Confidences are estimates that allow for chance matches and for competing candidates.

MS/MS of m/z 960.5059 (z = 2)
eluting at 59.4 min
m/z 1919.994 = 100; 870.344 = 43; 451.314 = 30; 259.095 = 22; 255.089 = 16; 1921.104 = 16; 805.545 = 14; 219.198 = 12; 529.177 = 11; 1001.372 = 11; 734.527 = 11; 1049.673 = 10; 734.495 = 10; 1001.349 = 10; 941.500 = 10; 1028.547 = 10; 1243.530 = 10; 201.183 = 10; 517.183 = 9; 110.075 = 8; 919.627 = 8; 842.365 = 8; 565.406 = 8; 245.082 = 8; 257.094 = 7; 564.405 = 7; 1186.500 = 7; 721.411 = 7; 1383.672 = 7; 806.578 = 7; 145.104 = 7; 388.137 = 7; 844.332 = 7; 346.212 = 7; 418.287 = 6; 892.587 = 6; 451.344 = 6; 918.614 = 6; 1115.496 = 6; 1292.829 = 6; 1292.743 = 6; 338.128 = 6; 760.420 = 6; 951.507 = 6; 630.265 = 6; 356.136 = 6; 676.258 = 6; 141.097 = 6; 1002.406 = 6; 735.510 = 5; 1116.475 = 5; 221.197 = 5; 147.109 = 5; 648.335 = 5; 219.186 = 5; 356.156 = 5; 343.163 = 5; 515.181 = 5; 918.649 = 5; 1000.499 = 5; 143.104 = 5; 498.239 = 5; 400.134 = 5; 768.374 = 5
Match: LGDDEFGHMLAGILK[+304.2054], probability 90%
PTMs: an iTRAQ 8-plex tag on K15 | Precursor mass error: -8.2 ppm | Bonds covered: 8 of 14 | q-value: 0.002 | Neutral mass: 1918.997 Da | Residues whose order the peaks leave open: L1-D4, E5-H8
Fragment annotation: y1 451.314, y2 564.405, y4 734.495, y11^2+ 760.420, y5 805.545, y6 918.614, parent-H2O^2+ 951.507, b9 1002.406, y7 1049.673, b10 1115.496, b11 1186.500, b12 1243.530, parent 1919.994

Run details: The sample comes from Arachis hypogaea. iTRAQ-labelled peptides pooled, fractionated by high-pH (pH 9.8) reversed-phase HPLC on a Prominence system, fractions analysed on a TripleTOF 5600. Conditions of this sample: run type: fraction series; material: shell; extract: high-pH reversed-phase peptide fraction; itraq channels: mixed treatment conditions. Protease used: trypsin. Data were collected on TripleTOF 5600.